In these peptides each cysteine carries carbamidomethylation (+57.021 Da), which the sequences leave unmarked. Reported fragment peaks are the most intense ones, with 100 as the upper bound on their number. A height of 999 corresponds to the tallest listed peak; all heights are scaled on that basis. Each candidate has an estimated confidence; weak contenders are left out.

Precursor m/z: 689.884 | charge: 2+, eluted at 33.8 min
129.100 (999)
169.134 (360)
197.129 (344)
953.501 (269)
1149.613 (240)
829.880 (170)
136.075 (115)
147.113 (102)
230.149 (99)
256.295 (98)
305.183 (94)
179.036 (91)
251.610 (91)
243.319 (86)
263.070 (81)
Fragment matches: 147.113 (y1 +K), 305.183 (y3 +SA), 953.501 (y9), 1149.613 (y11 +PV), 230.149 (b2 +KT), 136.075 (immonium Y)
Best hit: KTPVYVGSELSAK
Probability correct: 90%
Alternative assignments: none
Molecular formula: C62H103N15O20 | Theoretical neutral mass: 1377.7504 Da | Backbone bonds with an ion: 4 of 12 | Protein: Uncharacterized protein (HMPREF9195_02279, A0AA87TE37) | Residues: 345-357 | Neutral mass: 1377.753 Da

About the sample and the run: Conditions of this sample: material: cell pellet. Enzymatic digestion was performed using trypsin. Note that the instrument was Q Exactive.